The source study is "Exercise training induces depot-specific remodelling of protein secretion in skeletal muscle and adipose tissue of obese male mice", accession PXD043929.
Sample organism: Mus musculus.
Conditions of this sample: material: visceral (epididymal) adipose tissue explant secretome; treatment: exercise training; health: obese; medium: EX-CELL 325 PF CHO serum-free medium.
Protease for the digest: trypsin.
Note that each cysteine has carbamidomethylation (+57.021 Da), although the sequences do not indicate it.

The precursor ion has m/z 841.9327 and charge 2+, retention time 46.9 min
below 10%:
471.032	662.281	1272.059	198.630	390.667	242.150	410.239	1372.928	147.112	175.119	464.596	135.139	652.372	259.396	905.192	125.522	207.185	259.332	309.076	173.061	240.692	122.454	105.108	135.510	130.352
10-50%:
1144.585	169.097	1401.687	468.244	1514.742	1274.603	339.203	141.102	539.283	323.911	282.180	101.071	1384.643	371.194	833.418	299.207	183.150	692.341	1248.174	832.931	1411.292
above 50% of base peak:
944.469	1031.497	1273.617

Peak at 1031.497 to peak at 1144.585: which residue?
The peaks are 113.088 apart, matching leucine or isoleucine (L/I) with residue mass 113.084.

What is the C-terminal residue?
Arginine, R.

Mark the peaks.
Imm-Q 101.071; a2 141.102; b2 169.097; y1 175.119; LQ internal 242.150; b3 282.180; PLQ internal 339.203; LQE internal 371.194; b4 410.239; PLQE internal 468.244; b5 539.283; b6 652.372; y12-18^2 692.341; precursor-18^2 832.931; precursor-17^2 833.418; y8 944.469; y9 1031.497; y10 1144.585; y11 1273.617; y12-17 1384.643; y12 1401.687

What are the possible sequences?
APLQELSPTEEEALR (0.99)

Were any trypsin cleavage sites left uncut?
No missed sites.

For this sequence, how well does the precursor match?
-0.9 ppm, based on a calculated m/z of 841.9334.

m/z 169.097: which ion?
Ion b2 is the peak at m/z 169.097: the first 2 residues (AP), charge 1+.

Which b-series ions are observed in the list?
b2, b3, b4, b5 and b6.